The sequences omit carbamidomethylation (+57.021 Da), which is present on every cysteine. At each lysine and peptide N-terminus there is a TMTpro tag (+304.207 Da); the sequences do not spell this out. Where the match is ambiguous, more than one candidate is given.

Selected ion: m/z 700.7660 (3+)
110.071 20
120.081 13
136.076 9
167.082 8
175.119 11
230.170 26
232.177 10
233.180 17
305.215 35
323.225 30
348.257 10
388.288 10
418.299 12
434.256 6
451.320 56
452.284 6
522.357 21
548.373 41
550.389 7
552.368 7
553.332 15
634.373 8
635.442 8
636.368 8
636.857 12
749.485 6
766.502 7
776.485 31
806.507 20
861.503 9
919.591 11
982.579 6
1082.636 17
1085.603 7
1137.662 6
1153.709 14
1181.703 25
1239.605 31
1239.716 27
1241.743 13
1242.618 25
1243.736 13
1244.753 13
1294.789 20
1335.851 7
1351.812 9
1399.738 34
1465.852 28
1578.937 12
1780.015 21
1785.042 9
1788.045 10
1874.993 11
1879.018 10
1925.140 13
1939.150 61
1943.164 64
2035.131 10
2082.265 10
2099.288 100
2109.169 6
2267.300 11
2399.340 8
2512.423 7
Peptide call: EKESVLGNLAK (prob. 99%)
Mods: only the fixed ones; Precursor error: -0.5 ppm; Share of listed intensity explained: 25%; Bond coverage: 8 of 10; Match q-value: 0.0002; Neutral mass: 2099.276 Da; Residues the ladder does not order: K2-S4
Fragment annotation:
* 451.320 = y1
* 522.357 = y2
* 635.442 = y3
* 749.485 = y4
* 806.507 = y5
* 919.591 = y6
* 434.256 = b1
* 1082.636 = b4
* 1181.703 = b5
* 1294.789 = b6
* 1351.812 = b7
* 1465.852 = b8
* 1578.937 = b9
* 1153.709 = a5
* 305.215 = intact tag

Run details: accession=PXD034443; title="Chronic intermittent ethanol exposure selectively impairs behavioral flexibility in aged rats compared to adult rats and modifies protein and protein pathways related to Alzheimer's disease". The sample was obtained from Rattus norvegicus. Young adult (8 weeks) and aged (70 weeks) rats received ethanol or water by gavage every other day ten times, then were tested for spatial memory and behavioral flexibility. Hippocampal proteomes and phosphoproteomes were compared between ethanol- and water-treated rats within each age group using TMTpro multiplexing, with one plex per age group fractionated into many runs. Recorded for this sample: material: hippocampus; time: aged (70 weeks old at start); tmt mix: ethanol gavage and water gavage rats; fraction: 9. enzyme=trypsin. The instrument used was Q Exactive HF.